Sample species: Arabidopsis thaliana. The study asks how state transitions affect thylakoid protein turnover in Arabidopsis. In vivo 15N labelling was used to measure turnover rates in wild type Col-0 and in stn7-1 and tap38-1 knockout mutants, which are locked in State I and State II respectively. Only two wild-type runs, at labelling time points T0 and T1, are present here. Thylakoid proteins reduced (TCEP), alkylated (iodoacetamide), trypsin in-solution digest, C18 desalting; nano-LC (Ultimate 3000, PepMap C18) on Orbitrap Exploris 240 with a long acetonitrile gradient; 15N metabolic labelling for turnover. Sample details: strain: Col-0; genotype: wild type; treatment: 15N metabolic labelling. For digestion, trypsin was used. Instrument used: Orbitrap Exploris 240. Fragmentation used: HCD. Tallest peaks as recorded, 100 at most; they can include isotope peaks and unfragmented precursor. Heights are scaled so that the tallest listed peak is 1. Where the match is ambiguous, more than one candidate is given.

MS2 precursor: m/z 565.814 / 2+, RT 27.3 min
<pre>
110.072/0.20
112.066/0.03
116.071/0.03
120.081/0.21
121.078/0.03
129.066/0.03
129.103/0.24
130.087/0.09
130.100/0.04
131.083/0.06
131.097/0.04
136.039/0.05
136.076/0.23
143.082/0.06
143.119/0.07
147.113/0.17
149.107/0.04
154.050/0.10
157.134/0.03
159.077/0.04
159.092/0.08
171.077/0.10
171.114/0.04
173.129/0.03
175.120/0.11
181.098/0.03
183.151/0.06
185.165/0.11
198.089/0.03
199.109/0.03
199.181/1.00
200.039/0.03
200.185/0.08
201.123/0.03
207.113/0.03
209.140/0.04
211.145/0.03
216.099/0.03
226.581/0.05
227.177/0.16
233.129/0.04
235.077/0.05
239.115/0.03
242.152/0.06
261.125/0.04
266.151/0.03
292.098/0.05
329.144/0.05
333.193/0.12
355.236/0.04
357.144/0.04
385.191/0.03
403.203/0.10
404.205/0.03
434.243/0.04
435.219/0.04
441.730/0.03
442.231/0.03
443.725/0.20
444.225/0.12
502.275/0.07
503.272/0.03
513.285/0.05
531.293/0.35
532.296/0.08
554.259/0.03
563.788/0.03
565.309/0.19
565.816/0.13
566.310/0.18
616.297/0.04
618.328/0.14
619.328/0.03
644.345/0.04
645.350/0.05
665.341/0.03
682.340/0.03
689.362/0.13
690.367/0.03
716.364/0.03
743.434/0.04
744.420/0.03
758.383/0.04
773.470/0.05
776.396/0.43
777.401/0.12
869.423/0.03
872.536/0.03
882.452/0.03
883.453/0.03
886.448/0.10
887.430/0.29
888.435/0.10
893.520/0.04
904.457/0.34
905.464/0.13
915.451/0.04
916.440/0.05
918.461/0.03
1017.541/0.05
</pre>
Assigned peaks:
a2: 199.181
y7: 776.396
y4: 531.293
y8: 904.457
y8-NH3: 887.430
y1-H2O: 129.103
y8-H2O^2: 443.725
y1: 147.113
b2: 227.177
y5: 618.328
y8+i: 905.464
y6: 689.362
precursor^2: 565.816
y7+i: 777.401
y2: 333.193
y8-H2O^2+i: 444.225
y8-H2O: 886.448
y8-NH3+i: 888.435
y1-NH3: 130.087
y4+i: 532.296
a2+i: 200.185
W immonium: 159.092
int. IQ: 242.152
int. SA-CO: 131.083
y4-H2O: 513.285
y9: 1017.541
int. SA: 159.077
int. PT-CO: 171.114
y7-H2O: 758.383
y3: 434.243
b3: 355.236
y6+i: 690.367
y5+i: 619.328
int. PT: 199.109
int. QS: 216.099
int. QS-H2O: 198.089
int. PTW: 385.191
int. PT-H2O: 181.098
Best hit: LIQSASPTWK
Match probability: 99%
Molecular formula: C52H83N13O15
Matched intensity: 60%
Backbone bonds with an ion: 9 of 9
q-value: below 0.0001
Measured neutral mass: 1129.613 Da
Order not fixed by the main ion series: none